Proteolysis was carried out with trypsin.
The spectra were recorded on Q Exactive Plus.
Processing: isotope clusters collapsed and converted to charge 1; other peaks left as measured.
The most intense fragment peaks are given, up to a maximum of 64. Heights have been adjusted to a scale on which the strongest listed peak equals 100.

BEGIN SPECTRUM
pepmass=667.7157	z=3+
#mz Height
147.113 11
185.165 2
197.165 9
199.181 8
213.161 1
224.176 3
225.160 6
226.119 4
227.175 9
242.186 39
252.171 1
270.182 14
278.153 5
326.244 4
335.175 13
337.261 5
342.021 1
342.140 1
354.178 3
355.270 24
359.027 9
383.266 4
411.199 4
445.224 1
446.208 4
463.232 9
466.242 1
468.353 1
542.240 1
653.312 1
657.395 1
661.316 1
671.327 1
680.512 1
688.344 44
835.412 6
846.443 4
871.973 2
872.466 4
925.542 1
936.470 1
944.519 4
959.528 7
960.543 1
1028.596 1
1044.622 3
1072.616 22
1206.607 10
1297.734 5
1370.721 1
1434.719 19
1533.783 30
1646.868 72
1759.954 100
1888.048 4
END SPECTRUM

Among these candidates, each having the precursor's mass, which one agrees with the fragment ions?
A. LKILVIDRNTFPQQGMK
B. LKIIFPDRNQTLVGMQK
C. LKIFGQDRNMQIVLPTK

Answer A: LKILVIDRNTFPQQGMK.

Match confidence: confident
Ions assigned: 147.11 (y1+) | 278.15 (y2+) | 335.18 (y3+) | 463.23 (y4+) | 688.34 (y6+) | 835.41 (y7+) | 936.47 (y8+) | 1206.61 (y10+) | 661.32 (y11++) | 1434.72 (y12+) | 1533.78 (y13+) | 1646.87 (y14+) | 1759.95 (y15+) | 1888.05 (y16+) | 944.52 (y16++) | 242.19 (b2+) | 355.27 (b3+) | 468.35 (b4+) | 680.51 (b6+) | 657.40 (b11++) | 445.22 (y4-H2O+) | 446.21 (y4-NH3+) | 871.97 (y15-NH3++) | 224.18 (b2-H2O+) | 225.16 (b2-NH3+) | 337.26 (b3-H2O+) | 185.17 (int LV-CO) | 199.18 (int IL-CO) | 213.16 (int LV) | 226.12 (int PQ) | 227.18 (int IL) | 326.24 (int ILV) | 354.18 (int PQQ) | 411.20 (int PQQG) | 542.24 (int PQQGM)